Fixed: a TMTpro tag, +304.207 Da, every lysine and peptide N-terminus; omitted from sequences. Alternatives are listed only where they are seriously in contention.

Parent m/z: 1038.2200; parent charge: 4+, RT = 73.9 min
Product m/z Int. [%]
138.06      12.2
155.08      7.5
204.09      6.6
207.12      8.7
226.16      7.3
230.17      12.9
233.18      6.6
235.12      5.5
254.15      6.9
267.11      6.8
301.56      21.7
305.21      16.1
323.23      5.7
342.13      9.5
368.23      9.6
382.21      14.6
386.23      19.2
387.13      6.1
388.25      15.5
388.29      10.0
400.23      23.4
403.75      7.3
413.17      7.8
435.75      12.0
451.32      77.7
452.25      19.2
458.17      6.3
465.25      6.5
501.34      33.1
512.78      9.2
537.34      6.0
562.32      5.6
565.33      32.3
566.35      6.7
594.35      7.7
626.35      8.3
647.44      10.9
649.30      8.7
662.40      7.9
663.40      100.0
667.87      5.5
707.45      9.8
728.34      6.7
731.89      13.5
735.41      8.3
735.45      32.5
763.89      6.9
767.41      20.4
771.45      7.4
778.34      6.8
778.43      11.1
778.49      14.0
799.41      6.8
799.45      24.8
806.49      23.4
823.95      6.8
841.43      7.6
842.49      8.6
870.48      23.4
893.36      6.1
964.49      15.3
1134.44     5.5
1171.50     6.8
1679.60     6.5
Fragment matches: 663.40 is y3, 451.32 is y1, 501.34 is b2-CH4SO, 735.45 is b4-CH4SO, 565.33 is b2, 799.45 is b4, 870.48 is b5, 400.23 is b4^2, 806.49 is b5-CH4SO, 452.25 is b1, 305.21 is cleaved tag, 964.49 is y6, 382.21 is int(PGVQ), 435.75 is b5^2, 778.43 is y4, 342.13 is int(PED), 512.78 is b7^2, 207.12 is int(PH-CO), 649.30 is int(PEDAVH), 842.49 is a5, 626.35 is b9^2, 413.17 is int(PEDA), 155.08 is int(PG), 771.45 is a4, 763.89 is b11^2, 254.15 is int(PGV), 1171.50 is y19-H3PO4^2, 799.41 is b12^2, 267.11 is int(HE), 566.35 is y2, 537.34 is a2, 562.32 is b8^2, 235.12 is int(PH)
Call: M(ox)LPHAPGVQM(ox)QAIPEDAVHEDS(ph)GDEDGEDPDK (99%)
Mods: oxidation on M1, oxidation on M10 and phosphorylation on S22; Intensity explained: 67%; Backbone bonds with an ion: 14 of 31; Species: Mus musculus; Observed mass: 4148.851 Da

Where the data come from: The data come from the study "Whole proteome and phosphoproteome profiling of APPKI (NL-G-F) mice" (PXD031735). The sample was prepared from Mus musculus. The peptides result from digestion with trypsin. Peptides were fragmented with HCD and the spectra were recorded on Q Exactive HF.